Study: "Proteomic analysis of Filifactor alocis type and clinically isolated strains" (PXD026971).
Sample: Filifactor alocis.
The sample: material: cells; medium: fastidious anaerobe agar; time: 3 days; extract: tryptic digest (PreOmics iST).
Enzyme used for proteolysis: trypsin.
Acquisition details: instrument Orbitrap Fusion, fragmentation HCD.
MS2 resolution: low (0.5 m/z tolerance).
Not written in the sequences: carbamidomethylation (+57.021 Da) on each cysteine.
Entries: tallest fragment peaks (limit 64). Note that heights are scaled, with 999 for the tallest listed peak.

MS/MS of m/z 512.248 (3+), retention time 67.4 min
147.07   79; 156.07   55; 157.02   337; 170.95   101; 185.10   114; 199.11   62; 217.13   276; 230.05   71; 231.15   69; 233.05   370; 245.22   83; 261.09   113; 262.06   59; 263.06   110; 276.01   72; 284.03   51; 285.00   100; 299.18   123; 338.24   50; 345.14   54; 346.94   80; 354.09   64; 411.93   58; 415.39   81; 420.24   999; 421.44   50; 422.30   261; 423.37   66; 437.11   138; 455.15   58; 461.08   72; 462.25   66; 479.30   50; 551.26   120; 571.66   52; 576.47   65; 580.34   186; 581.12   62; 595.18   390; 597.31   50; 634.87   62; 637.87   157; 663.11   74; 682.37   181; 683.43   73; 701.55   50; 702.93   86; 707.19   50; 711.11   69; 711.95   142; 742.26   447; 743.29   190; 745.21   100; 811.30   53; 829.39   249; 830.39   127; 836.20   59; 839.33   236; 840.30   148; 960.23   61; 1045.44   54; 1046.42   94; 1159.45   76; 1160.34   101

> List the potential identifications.
IFDNSEFMEFKK
Confidence: secure
Not ruled out: none

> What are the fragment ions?
a2 233.05; y3 422.30; y6 829.39; y9++ 580.34; y5 682.37; y10++ 637.87; y6 iso1 830.39; y4 551.26; b2 261.09; y6++ 415.39; y1 147.07; y9 1159.45; y5 iso1 683.43; y3 iso1 423.37; y8 1045.44

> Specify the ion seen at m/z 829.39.
Ion: y6. m/z: 829.39. Corresponds to the last 6 residues (FMEFKK), charge 1+.

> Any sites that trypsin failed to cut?
n = 1; after K11.

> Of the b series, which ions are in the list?
b2.